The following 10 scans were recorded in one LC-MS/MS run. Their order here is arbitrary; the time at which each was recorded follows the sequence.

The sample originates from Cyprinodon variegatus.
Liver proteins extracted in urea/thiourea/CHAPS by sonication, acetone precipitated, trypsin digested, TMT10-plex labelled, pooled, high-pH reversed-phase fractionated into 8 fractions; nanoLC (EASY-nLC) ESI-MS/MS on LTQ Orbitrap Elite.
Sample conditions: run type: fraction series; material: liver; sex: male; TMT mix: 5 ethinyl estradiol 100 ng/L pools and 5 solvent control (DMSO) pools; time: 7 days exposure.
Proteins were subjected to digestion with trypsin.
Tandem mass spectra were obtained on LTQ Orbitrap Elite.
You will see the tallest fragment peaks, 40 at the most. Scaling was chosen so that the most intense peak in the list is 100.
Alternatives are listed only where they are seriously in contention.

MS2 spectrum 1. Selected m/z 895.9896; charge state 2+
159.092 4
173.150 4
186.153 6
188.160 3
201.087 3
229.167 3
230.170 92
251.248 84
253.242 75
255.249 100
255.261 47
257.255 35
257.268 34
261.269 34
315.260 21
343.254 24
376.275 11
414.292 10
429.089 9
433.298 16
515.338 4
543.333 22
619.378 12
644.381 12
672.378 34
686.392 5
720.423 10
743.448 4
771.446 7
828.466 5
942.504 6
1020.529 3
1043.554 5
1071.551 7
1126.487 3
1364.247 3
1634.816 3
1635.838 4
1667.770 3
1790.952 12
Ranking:
- [TMT6plex]-LAEEVGNETWGK[TMT6plex] [0.99]
Annotated peaks:
159.092 4 imm(W)
173.150 4 unknown
186.153 6 unknown
188.160 3 unknown
201.087 3 unknown
229.167 3 unknown
230.170 92 whole tag
251.248 84 unknown
253.242 75 unknown
255.249 100 unknown
255.261 47 unknown
257.255 35 unknown
257.268 34 unknown
261.269 34 unknown
315.260 21 a1
343.254 24 b1
376.275 11 y1
414.292 10 b2
429.089 9 unknown
433.298 16 y2
515.338 4 a3
543.333 22 b3
619.378 12 y3
644.381 12 a4
672.378 34 b4
686.392 5 unknown
720.423 10 y4
743.448 4 a5
771.446 7 b5
828.466 5 b6
942.504 6 b7
1020.529 3 y7
1043.554 5 a8
1071.551 7 b8
1126.487 3 unknown
1364.247 3 unknown
1634.816 3 unknown
1635.838 4 unknown
1667.770 3 unknown
1790.952 12 unknown
Recorded at 118.9 min

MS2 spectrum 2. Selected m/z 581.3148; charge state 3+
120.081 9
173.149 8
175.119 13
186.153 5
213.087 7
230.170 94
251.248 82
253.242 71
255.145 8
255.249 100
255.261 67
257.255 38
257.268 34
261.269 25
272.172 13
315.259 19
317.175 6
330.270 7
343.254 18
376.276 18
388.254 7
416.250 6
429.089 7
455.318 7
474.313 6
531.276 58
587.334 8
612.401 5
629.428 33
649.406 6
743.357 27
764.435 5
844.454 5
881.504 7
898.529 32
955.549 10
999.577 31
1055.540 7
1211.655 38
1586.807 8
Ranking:
- [TMT6plex]-WDPDTPGDK[TMT6plex]PR [0.99]
Annotated peaks:
120.081 9 unknown
173.149 8 unknown
175.119 13 y1
186.153 5 unknown
213.087 7 unknown
230.170 94 whole tag
251.248 82 unknown
253.242 71 unknown
255.145 8 y2-NH3
255.249 100 unknown
255.261 67 unknown
257.255 38 unknown
257.268 34 unknown
261.269 25 unknown
272.172 13 y2
315.259 19 unknown
317.175 6 unknown
330.270 7 unknown
343.254 18 unknown
376.276 18 unknown
388.254 7 a1
416.250 6 b1
429.089 7 unknown
455.318 7 unknown
474.313 6 unknown
531.276 58 b2
587.334 8 unknown
612.401 5 y3-NH3
629.428 33 y3
649.406 6 unknown
743.357 27 b4
764.435 5 unknown
844.454 5 unknown
881.504 7 y6-NH3
898.529 32 y6
955.549 10 unknown
999.577 31 y7
1055.540 7 unknown
1211.655 38 y9
1586.807 8 unknown
Recorded at 80.2 min

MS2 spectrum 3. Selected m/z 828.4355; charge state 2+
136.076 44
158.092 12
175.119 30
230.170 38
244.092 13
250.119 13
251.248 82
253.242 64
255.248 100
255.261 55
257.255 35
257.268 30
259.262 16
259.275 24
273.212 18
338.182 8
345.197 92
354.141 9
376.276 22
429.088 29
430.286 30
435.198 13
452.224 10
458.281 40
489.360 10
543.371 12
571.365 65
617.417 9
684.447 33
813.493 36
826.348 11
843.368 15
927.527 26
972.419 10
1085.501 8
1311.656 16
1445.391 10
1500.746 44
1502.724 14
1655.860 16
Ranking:
- [TMT6plex]-DLLLENYNNYR [0.99]
Annotated peaks:
136.076 44 imm(Y)
158.092 12 y1-NH3
175.119 30 y1
230.170 38 whole tag
244.092 13 int EN
250.119 13 unknown
251.248 82 unknown
253.242 64 unknown
255.248 100 unknown
255.261 55 unknown
257.255 35 unknown
257.268 30 unknown
259.262 16 unknown
259.275 24 unknown
273.212 18 unknown
338.182 8 y2
345.197 92 b1
354.141 9 unknown
376.276 22 unknown
429.088 29 unknown
430.286 30 a2
435.198 13 y3-NH3
452.224 10 y3
458.281 40 b2
489.360 10 unknown
543.371 12 a3
571.365 65 b3
617.417 9 unknown
684.447 33 b4
813.493 36 b5
826.348 11 y6-NH3
843.368 15 y6
927.527 26 b6
972.419 10 y7
1085.501 8 y8
1311.656 16 y10
1445.391 10 unknown
1500.746 44 unknown
1502.724 14 unknown
1655.860 16 precursor
Recorded at 123.0 min

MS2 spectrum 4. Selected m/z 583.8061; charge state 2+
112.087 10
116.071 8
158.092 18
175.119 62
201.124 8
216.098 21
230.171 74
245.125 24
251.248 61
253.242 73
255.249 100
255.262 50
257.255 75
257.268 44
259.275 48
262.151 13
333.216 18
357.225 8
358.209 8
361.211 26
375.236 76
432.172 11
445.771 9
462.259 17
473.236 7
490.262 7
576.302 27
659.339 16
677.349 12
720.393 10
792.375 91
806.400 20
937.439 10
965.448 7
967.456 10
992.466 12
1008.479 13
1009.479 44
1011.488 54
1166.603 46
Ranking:
- [TMT6plex]-MTNTDLSR [0.99]
Annotated peaks:
112.087 10 imm(R-NH3)
116.071 8 unknown
158.092 18 y1-NH3
175.119 62 y1
201.124 8 unknown
216.098 21 unknown
230.171 74 whole tag
245.125 24 y2-NH3
251.248 61 unknown
253.242 73 unknown
255.249 100 unknown
255.262 50 unknown
257.255 75 unknown
257.268 44 unknown
259.275 48 unknown
262.151 13 y2
333.216 18 a1
357.225 8 y3-H2O
358.209 8 y3-NH3
361.211 26 b1
375.236 76 y3
432.172 11 int TNTD
445.771 9 unknown
462.259 17 b2
473.236 7 y4-NH3
490.262 7 y4
576.302 27 b3
659.339 16 b4-H2O
677.349 12 b4
720.393 10 unknown
792.375 91 b5
806.400 20 y7
937.439 10 unknown
965.448 7 unknown
967.456 10 unknown
992.466 12 unknown
1008.479 13 unknown
1009.479 44 unknown
1011.488 54 unknown
1166.603 46 precursor
Recorded at 62.3 min

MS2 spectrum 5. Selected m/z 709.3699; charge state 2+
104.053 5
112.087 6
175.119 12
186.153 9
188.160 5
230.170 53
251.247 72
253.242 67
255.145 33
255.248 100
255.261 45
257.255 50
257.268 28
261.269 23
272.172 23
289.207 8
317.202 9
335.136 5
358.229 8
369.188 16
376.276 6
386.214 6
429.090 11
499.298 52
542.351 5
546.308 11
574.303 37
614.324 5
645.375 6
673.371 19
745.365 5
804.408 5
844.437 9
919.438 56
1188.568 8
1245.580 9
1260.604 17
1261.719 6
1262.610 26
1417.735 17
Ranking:
- [TMT6plex]-SQEVMDINPR [0.99]
Annotated peaks:
104.053 5 imm(M)
112.087 6 imm(R-NH3)
175.119 12 y1
186.153 9 unknown
188.160 5 unknown
230.170 53 whole tag
251.247 72 unknown
253.242 67 unknown
255.145 33 y2-NH3
255.248 100 unknown
255.261 45 unknown
257.255 50 unknown
257.268 28 unknown
261.269 23 unknown
272.172 23 y2
289.207 8 a1
317.202 9 b1
335.136 5 unknown
358.229 8 unknown
369.188 16 y3-NH3
376.276 6 unknown
386.214 6 y3
429.090 11 unknown
499.298 52 y4
542.351 5 unknown
546.308 11 a3
574.303 37 b3
614.324 5 y5
645.375 6 a4
673.371 19 b4
745.365 5 y6
804.408 5 b5
844.437 9 y7
919.438 56 b6
1188.568 8 unknown
1245.580 9 unknown
1260.604 17 unknown
1261.719 6 unknown
1262.610 26 unknown
1417.735 17 precursor
Recorded at 82.7 min

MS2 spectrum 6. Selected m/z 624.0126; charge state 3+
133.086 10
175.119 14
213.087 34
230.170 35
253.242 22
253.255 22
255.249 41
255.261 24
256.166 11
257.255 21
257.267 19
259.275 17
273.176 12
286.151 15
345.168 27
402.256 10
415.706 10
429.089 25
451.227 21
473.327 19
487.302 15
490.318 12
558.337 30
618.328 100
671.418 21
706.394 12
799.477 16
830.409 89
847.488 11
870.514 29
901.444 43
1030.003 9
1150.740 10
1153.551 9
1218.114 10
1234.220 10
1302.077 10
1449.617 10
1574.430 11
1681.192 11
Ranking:
- [TMT6plex]-ATTDPDAVAQLAALQR [0.99]
Annotated peaks:
133.086 10 unknown
175.119 14 y1
213.087 34 int DP
230.170 35 whole tag
253.242 22 unknown
253.255 22 unknown
255.249 41 unknown
255.261 24 unknown
256.166 11 int LAA
257.255 21 unknown
257.267 19 unknown
259.275 17 unknown
273.176 12 unknown
286.151 15 y2-NH3
345.168 27 unknown
402.256 10 b2
415.706 10 unknown
429.089 25 unknown
451.227 21 unknown
473.327 19 unknown
487.302 15 y4
490.318 12 unknown
558.337 30 y5
618.328 100 b4
671.418 21 y6
706.394 12 unknown
799.477 16 y7
830.409 89 b6
847.488 11 unknown
870.514 29 y8
901.444 43 b7
1030.003 9 unknown
1150.740 10 unknown
1153.551 9 unknown
1218.114 10 unknown
1234.220 10 unknown
1302.077 10 unknown
1449.617 10 unknown
1574.430 11 unknown
1681.192 11 unknown
Recorded at 125.5 min

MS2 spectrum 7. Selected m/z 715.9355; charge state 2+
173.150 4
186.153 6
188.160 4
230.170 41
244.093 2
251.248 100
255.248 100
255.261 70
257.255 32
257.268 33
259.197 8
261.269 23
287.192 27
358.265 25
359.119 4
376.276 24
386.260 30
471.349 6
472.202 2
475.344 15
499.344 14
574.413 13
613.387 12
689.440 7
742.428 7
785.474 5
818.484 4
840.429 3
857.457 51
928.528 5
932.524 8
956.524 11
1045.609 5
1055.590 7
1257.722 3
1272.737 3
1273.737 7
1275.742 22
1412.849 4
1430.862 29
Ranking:
- [TMT6plex]-GVLNEDVVK[TMT6plex] [0.99]
Annotated peaks:
173.150 4 unknown
186.153 6 unknown
188.160 4 unknown
230.170 41 whole tag
244.093 2 unknown
251.248 100 unknown
255.248 100 unknown
255.261 70 unknown
257.255 32 unknown
257.268 33 unknown
259.197 8 a1
261.269 23 unknown
287.192 27 b1
358.265 25 a2
359.119 4 int NED
376.276 24 y1
386.260 30 b2
471.349 6 a3
472.202 2 int LNED
475.344 15 y2
499.344 14 b3
574.413 13 y3
613.387 12 b4
689.440 7 y4
742.428 7 b5
785.474 5 unknown
818.484 4 y5
840.429 3 b6-NH3
857.457 51 b6
928.528 5 a7
932.524 8 y6
956.524 11 b7
1045.609 5 y7
1055.590 7 b8
1257.722 3 unknown
1272.737 3 unknown
1273.737 7 unknown
1275.742 22 unknown
1412.849 4 unknown
1430.862 29 precursor
Recorded at 99.0 min

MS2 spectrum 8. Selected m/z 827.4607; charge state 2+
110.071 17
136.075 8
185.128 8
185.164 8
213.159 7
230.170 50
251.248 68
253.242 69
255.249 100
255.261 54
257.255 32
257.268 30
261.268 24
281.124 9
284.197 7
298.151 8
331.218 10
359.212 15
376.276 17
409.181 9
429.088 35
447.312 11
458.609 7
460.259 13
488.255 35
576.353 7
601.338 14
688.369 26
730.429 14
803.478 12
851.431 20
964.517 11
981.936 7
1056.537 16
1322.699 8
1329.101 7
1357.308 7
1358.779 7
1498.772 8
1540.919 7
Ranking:
- [TMT6plex]-EEISYINEAK[TMT6plex] [0.99]
Annotated peaks:
110.071 17 unknown
136.075 8 imm(Y)
185.128 8 unknown
185.164 8 unknown
213.159 7 unknown
230.170 50 whole tag
251.248 68 unknown
253.242 69 unknown
255.249 100 unknown
255.261 54 unknown
257.255 32 unknown
257.268 30 unknown
261.268 24 unknown
281.124 9 unknown
284.197 7 unknown
298.151 8 unknown
331.218 10 a1
359.212 15 b1
376.276 17 y1
409.181 9 unknown
429.088 35 unknown
447.312 11 y2
458.609 7 unknown
460.259 13 a2
488.255 35 b2
576.353 7 y3
601.338 14 b3
688.369 26 b4
730.429 14 unknown
803.478 12 y5
851.431 20 b5
964.517 11 b6
981.936 7 unknown
1056.537 16 unknown
1322.699 8 unknown
1329.101 7 unknown
1357.308 7 unknown
1358.779 7 unknown
1498.772 8 unknown
1540.919 7 unknown
Recorded at 101.7 min

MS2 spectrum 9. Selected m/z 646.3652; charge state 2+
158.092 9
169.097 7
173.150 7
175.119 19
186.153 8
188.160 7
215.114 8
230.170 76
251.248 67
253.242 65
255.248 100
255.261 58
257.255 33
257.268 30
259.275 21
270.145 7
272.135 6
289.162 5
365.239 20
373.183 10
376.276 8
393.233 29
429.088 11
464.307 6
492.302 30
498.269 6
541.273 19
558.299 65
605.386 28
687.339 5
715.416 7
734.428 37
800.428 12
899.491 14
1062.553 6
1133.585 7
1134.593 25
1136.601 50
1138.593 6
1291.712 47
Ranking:
- [TMT6plex]-YVLEPATGGR [0.99]
Annotated peaks:
158.092 9 y1-NH3
169.097 7 unknown
173.150 7 unknown
175.119 19 y1
186.153 8 unknown
188.160 7 unknown
215.114 8 y2-NH3
230.170 76 whole tag
251.248 67 unknown
253.242 65 unknown
255.248 100 unknown
255.261 58 unknown
257.255 33 unknown
257.268 30 unknown
259.275 21 unknown
270.145 7 int PAT
272.135 6 y3-NH3
289.162 5 y3
365.239 20 a1
373.183 10 y4-NH3
376.276 8 unknown
393.233 29 b1
429.088 11 unknown
464.307 6 a2
492.302 30 b2
498.269 6 unknown
541.273 19 y6-NH3
558.299 65 y6
605.386 28 b3
687.339 5 y7
715.416 7 unknown
734.428 37 b4
800.428 12 y8
899.491 14 y9
1062.553 6 unknown
1133.585 7 unknown
1134.593 25 unknown
1136.601 50 unknown
1138.593 6 unknown
1291.712 47 precursor
Recorded at 86.5 min

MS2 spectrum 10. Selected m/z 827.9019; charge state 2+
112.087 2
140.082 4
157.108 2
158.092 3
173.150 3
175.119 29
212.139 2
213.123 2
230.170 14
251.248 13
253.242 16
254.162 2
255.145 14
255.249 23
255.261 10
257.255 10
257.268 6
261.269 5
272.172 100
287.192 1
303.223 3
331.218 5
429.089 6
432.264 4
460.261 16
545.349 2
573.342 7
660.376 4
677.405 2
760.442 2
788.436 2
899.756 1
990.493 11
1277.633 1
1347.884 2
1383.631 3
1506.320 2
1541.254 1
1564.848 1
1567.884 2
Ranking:
- [TMT6plex]-TELSQSDMFDPR [0.99]
Annotated peaks:
112.087 2 imm(R-NH3)
140.082 4 unknown
157.108 2 y1-H2O
158.092 3 y1-NH3
173.150 3 unknown
175.119 29 y1
212.139 2 unknown
213.123 2 unknown
230.170 14 whole tag
251.248 13 unknown
253.242 16 unknown
254.162 2 y2-H2O
255.145 14 y2-NH3
255.249 23 unknown
255.261 10 unknown
257.255 10 unknown
257.268 6 unknown
261.269 5 unknown
272.172 100 y2
287.192 1 unknown
303.223 3 a1
331.218 5 b1
429.089 6 unknown
432.264 4 a2
460.261 16 b2
545.349 2 a3
573.342 7 b3
660.376 4 b4
677.405 2 unknown
760.442 2 a5
788.436 2 b5
899.756 1 unknown
990.493 11 b7
1277.633 1 unknown
1347.884 2 unknown
1383.631 3 b10
1506.320 2 unknown
1541.254 1 unknown
1564.848 1 unknown
1567.884 2 unknown
Recorded at 109.6 min